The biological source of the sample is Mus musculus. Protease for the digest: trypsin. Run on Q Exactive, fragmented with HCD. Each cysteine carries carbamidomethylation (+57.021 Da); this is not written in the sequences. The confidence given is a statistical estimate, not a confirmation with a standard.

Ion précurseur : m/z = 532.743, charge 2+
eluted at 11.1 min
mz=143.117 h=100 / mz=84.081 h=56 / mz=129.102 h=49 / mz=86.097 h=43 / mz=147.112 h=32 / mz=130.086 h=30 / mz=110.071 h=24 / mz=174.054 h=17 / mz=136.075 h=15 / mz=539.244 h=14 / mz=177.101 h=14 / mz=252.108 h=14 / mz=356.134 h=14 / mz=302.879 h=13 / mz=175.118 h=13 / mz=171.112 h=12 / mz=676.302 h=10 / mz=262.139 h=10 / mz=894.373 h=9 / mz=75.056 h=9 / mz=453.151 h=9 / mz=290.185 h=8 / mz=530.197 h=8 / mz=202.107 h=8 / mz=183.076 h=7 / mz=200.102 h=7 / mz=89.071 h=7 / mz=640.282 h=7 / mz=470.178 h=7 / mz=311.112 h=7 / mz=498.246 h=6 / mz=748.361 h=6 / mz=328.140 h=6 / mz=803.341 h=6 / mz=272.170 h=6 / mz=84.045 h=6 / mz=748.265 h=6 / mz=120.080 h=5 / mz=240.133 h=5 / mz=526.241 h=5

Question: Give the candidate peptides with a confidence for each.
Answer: GIW[Dioxidation]HNYDK (0.90)

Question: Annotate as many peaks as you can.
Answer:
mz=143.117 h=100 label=a2 / mz=84.081 h=56 label=immonium K-NH3 / mz=129.102 h=49 label=y1-H2O / mz=86.097 h=43 label=immonium L/I / mz=147.112 h=32 label=y1 / mz=130.086 h=30 label=y1-NH3 / mz=110.071 h=24 label=immonium H / mz=174.054 h=17 label=unknown / mz=136.075 h=15 label=immonium Y / mz=539.244 h=14 label=y4 / mz=177.101 h=14 label=unknown / mz=252.108 h=14 label=internal HN / mz=356.134 h=14 label=internal W[Dioxidation]H / mz=302.879 h=13 label=unknown / mz=175.118 h=13 label=unknown / mz=171.112 h=12 label=b2 / mz=676.302 h=10 label=y5 / mz=262.139 h=10 label=y2 / mz=894.373 h=9 label=y6 / mz=75.056 h=9 label=unknown / mz=453.151 h=9 label=unknown / mz=290.185 h=8 label=unknown / mz=530.197 h=8 label=internal HNYD / mz=202.107 h=8 label=unknown / mz=183.076 h=7 label=unknown / mz=200.102 h=7 label=unknown / mz=89.071 h=7 label=unknown / mz=640.282 h=7 label=b5 / mz=470.178 h=7 label=internal W[Dioxidation]HN / mz=311.112 h=7 label=unknown / mz=498.246 h=6 label=a4 / mz=748.361 h=6 label=unknown / mz=328.140 h=6 label=internal W[Dioxidation]H-CO / mz=803.341 h=6 label=b6 / mz=272.170 h=6 label=unknown / mz=84.045 h=6 label=unknown / mz=748.265 h=6 label=unknown / mz=120.080 h=5 label=unknown / mz=240.133 h=5 label=unknown / mz=526.241 h=5 label=b4